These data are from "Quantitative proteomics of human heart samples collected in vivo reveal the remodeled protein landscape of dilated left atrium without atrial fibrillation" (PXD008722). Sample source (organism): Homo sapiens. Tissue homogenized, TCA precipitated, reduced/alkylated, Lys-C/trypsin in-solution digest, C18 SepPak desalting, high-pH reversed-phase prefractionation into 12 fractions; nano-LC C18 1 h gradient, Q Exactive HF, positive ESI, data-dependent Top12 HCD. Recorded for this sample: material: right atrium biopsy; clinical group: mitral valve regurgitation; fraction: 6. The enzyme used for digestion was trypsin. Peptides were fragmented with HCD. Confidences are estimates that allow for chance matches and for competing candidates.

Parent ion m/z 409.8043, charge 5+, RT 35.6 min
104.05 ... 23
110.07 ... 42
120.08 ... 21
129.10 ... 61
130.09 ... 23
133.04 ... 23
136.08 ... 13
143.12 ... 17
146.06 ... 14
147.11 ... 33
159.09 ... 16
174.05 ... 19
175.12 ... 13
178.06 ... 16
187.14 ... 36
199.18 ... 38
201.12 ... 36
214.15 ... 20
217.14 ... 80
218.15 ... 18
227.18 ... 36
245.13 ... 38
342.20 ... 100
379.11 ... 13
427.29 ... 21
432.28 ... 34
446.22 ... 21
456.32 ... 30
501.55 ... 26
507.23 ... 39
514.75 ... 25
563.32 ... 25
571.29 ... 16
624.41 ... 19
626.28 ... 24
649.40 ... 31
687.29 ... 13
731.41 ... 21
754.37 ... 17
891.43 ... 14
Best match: LLDIAC[Carbamidomethyl]W[Dioxidation]IHHKYNSDK, probability 0.85 / something unlisted, probability 0.15
Monoisotopic mass: 2043.9836 Da
Precursor error: +0.7 ppm
Annotation: H immonium = 110.07 | y1-H2O = 129.10 | y1-NH3 = 130.09 | C(cam) immonium = 133.04 | Y immonium = 136.08 | y1 = 147.11 | W immonium = 159.09 | a2 = 199.18 | b2 = 227.18 | b3 = 342.20 | int(C[Carbamidomethyl]W[Dioxidation]) = 379.11 | y7 2+ = 446.22 | y11 3+ = 507.23 | y8 2+ = 514.75 | y9 2+ = 571.29 | y5 = 626.28 | y6 = 754.37 | y7 = 891.43